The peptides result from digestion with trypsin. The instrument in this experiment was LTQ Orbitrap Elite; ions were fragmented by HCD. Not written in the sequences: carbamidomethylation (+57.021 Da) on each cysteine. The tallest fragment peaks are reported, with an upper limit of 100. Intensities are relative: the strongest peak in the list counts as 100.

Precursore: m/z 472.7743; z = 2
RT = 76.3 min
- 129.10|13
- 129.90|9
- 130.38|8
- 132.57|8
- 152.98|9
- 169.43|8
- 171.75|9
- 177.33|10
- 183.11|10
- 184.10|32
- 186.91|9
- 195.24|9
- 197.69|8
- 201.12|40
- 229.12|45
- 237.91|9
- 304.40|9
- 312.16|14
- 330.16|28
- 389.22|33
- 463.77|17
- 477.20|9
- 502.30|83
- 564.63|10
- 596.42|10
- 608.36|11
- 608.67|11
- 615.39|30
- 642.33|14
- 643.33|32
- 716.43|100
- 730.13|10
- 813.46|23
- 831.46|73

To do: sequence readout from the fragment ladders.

Precursor at m/z 472.7743 and 2+, hence neutral mass 943.534 Da.

y series (read from the C-terminus; start 19.018, water plus a proton):
y 389.22: +370.20 = residues not identified by this step
y 502.30: +113.08 = L/I
y 615.39: +113.09 = L/I
y 716.43: +101.04 = T
y 831.46: +115.03 = D
Whole peptide (MH+) minus the last y ion: 113.08 = L/I

b series | from N-terminus | start H+ (1.007):
b2 229.12: +228.11 = tentatively D + L/I, or E + V, or M + P, order unknown
b3 330.16: +101.04 = T

These steps get as far as LDTLL[370.20 Da], leaving the gaps open. L is written for L/I.

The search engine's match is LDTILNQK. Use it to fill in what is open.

370.20: NQK, 370.196 by calculation
The whole peptide comes to 943.534 Da, against 943.534 measured.

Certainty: 99%
Annotated peaks:
ion	m/z
y_1-H2O	129.10
a_2	201.12
b_2	229.12
b_3-H2O	312.16
b_3	330.16
y_3	389.22
precursor-H2O^2+	463.77
y_4	502.30
y_5	615.39
y_6	716.43
y_7-H2O	813.46
y_7	831.46